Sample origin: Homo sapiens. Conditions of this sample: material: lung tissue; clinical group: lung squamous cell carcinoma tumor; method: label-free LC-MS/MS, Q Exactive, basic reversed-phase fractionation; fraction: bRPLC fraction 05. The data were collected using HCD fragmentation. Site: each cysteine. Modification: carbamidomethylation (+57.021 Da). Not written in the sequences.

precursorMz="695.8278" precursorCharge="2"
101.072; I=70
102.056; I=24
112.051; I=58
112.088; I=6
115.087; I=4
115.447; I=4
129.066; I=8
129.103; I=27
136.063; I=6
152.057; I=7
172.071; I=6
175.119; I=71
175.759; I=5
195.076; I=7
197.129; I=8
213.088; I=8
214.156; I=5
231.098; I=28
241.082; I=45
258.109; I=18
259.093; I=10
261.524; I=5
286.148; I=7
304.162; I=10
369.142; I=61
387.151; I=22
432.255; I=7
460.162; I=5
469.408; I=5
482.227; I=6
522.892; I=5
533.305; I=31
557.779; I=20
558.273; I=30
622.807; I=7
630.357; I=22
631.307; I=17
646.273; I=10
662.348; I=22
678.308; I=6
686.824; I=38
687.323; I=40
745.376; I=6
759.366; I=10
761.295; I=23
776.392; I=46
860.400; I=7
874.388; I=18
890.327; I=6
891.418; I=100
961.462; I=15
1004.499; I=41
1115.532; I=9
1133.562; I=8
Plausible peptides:
#1 EEQLDNETKER [99%]
Modified residues: none
Mass error: +2.8 ppm
Cleavages seen: 10 of 10
Protein match: Myosin-9 (MYH9, P35579)
Taxon: Homo sapiens
Residues the ladder does not order: none
Peak labels: imm(Q) (101.072), a1 (102.056), imm(R-17) (112.088), y1 (175.119), a2 (231.098), b2-18 (241.082), internal-EQ (258.109), b2 (259.093), y2-18 (286.148), y2 (304.162), b3-18 (369.142), b3 (387.151), y3 (432.255), b4-18 (482.227), y4 (533.305), y9-18(2+) (557.779), y9-17(2+) (558.273), y10(2+) (631.307), y5 (662.348), prec-18(2+) (686.824), prec-18(2+) M+1 (687.323), y6-17 (759.366), y6 (776.392), y7-17 (874.388), y7 (891.418), y8 (1004.499), y9-17 (1115.532)